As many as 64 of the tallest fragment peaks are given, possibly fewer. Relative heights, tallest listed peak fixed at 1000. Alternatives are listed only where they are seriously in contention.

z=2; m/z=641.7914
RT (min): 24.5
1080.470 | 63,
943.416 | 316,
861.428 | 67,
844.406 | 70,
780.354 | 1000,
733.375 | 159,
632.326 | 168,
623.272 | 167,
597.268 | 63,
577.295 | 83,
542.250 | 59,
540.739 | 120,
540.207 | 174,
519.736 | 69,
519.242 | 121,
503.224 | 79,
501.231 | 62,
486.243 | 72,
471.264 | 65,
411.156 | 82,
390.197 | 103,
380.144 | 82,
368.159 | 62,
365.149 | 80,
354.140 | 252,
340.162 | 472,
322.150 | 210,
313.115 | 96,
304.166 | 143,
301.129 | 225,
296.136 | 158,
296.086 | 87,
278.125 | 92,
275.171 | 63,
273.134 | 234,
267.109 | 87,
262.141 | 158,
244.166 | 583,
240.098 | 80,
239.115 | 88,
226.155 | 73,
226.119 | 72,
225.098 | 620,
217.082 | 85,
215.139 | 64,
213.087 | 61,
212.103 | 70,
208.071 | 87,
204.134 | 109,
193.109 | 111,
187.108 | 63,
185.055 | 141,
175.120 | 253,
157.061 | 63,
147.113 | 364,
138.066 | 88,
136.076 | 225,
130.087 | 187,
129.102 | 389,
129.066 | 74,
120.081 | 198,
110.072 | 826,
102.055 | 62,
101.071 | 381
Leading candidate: TTHYPYSEER
Confidence: secure, 98%
Modified residues: none; Intensity explained: 35%; Bonds covered: 5 of 9; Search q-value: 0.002
Ions assigned: 102.055 imm E, 110.072 imm H, 136.076 imm Y, 175.120 y1, 304.166 y2, 322.150 b3-H2O, 340.162 b3, 380.144 internal-YSE, 503.224 b4, 540.739 y8 2+, 780.354 y6, 943.416 y7, 1080.470 y8

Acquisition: Species listed for the study: Caenorhabditis elegans and Homo sapiens. Protein digestion was performed with trypsin. Precursors were fragmented using HCD; instrument: Q Exactive HF.